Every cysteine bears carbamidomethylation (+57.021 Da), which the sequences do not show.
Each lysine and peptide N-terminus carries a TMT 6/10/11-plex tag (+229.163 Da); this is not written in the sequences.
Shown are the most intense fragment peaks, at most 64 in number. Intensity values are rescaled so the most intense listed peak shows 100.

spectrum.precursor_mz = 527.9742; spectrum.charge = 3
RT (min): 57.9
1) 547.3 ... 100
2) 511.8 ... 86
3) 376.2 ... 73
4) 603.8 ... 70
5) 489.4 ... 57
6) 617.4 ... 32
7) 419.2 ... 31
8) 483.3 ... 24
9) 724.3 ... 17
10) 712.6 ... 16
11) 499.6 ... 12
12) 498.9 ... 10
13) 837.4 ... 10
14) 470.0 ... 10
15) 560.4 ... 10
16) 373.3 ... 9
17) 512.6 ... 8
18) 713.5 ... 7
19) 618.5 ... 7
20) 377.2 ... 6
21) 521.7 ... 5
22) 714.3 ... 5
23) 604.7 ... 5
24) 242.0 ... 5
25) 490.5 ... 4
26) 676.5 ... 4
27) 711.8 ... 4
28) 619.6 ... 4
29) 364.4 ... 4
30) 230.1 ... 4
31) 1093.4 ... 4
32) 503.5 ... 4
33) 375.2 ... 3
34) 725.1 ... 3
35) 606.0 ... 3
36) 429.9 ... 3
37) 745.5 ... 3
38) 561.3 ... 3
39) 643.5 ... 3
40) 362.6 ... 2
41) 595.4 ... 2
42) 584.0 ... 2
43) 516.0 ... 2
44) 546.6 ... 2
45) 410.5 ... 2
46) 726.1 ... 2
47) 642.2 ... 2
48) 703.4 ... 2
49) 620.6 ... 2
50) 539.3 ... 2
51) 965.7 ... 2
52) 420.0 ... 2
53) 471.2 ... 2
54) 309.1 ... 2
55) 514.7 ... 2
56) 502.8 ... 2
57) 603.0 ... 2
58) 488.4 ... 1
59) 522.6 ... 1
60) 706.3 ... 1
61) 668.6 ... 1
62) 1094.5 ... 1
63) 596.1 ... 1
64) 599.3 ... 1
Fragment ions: y(1) 376.2, y(2) 489.4, y(3) 560.4, y(4) 617.4, y(5) 745.5, y(5) 2+ 373.3, y(6) 2+ 429.9, b(4) 724.3, b(5) 837.4, b(5) 2+ 419.2, b(6) 2+ 483.3, b(8) 1093.4, b(8) 2+ 547.3, b(9) 2+ 603.8, b(7) 2+ or y(7) 2+ 511.8, y(1) isotope 377.2, y(2) isotope 490.5, y(4) isotope 618.5, b(4) isotope 725.1, b(8) isotope 1094.5
Rank 1: AEMYLQGALK
Assignment confidence: 0.99
Formula: C66[13C]8H122N14[15N]2O19S
Calculated monoisotopic mass: 1580.9002 Da
Bond coverage: 6 of 9
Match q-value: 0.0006
Protein match: Trafficking protein particle complex subunit 10 (Trappc10, Q3TLI0)
Taxon: Mus musculus
Neutral mass: 1580.901 Da
Residues the ladder does not order: A1-Y4

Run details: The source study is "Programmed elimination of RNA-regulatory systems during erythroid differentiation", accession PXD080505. Species listed for the study: Homo sapiens and Mus musculus. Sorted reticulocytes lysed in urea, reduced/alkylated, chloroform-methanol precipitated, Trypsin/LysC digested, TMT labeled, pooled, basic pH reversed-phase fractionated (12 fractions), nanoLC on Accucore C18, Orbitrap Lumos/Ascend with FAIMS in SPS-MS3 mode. Sample conditions: material: sorted blood reticulocytes; method: TMT multiplexed, SPS-MS3 with FAIMS; fraction: BPRP fraction 12. The sample was digested using trypsin. Fragmentation was done with CID. Fragment m/z values are accurate only to about 0.5.